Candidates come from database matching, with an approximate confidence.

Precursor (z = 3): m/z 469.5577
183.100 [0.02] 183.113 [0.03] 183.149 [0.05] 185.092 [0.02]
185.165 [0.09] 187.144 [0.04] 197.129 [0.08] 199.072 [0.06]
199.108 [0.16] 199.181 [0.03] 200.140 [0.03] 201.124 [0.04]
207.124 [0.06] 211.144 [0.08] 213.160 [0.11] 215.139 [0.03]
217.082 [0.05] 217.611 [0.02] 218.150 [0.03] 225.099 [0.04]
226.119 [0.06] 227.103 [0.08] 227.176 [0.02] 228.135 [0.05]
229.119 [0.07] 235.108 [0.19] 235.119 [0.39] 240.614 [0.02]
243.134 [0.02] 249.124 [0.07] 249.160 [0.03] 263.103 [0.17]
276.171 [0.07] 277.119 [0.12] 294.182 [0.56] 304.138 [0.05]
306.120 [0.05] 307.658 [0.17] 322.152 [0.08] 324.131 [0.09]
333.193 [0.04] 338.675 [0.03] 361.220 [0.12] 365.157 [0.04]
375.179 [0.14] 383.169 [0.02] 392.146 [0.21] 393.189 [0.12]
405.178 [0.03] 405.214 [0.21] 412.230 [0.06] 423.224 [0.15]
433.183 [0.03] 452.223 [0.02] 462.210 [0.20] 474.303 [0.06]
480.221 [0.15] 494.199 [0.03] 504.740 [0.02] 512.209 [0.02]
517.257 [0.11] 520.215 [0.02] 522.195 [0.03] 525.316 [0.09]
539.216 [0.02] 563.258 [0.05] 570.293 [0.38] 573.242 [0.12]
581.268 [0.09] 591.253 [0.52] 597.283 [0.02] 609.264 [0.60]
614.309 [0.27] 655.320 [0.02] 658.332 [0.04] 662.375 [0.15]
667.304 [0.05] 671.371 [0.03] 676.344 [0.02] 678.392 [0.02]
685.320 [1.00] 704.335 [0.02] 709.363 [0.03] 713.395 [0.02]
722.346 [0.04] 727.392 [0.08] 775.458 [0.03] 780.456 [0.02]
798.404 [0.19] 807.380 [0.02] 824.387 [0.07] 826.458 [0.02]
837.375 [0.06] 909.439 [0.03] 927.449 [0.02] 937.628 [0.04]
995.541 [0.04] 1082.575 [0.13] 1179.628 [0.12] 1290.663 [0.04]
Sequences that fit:
1) PHSASEIDFEFK (confidence 98%)
Modified residues: none
Elemental formula: C64H91N15O21
Calculated monoisotopic mass: 1405.6514 Da
Share of listed intensity explained: 65%
Backbone bonds with an ion: 9 of 11
Taxon: Saccharomyces cerevisiae
Precursor neutral mass: 1405.651 Da
Order taken from the database: P1-H2, F11-K12
Labelled peaks:
| m/z | ion |
|---|---|
| 685.320 | y5 |
| 609.264 | b6 |
| 294.182 | y2 |
| 591.253 | b6-H2O |
| 235.119 | b2 |
| 570.293 | y4 |
| 405.214 | y3-H2O |
| 392.146 | DFE internal |
| 462.210 | b5-H2O |
| 798.404 | y6 |
| 235.108 | DF-CO internal |
| 263.103 | DF internal |
| 480.221 | b5 |
| 423.224 | y3 |
| 375.179 | b4-H2O |
| 277.119 | FE internal |
| 393.189 | b4 |
| 581.268 | a6 |
| 322.152 | b3 |
| 229.119 | ID internal |
| 249.124 | FE-CO internal |
| 276.171 | y2-H2O |
| 199.072 | SE-H2O internal |
| 207.124 | a2 |
| 837.375 | b8 |
| 217.082 | SE internal |
| 667.304 | y5-H2O |
| 304.138 | b3-H2O |
| 201.124 | ID-CO internal |
| 225.099 | HS internal |
| 722.346 | b7 |
| 215.139 | EI-CO internal |
| 909.439 | y7-H2O |
| 240.614 | b5++ |
| 243.134 | EI internal |
| 452.223 | a5 |
| 927.449 | y7 |
| 383.169 | HSAS internal |
| 704.335 | b7-H2O |
| 539.216 | DFEF internal |

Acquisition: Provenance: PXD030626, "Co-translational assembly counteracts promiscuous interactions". Material from Saccharomyces cerevisiae was analysed. Experimental condition: material: affinity pull-down eluate. Digestion enzyme: trypsin. MS/MS acquired on Orbitrap Fusion Lumos. Fragments with a clear isotope pattern were recalculated as singly charged ions.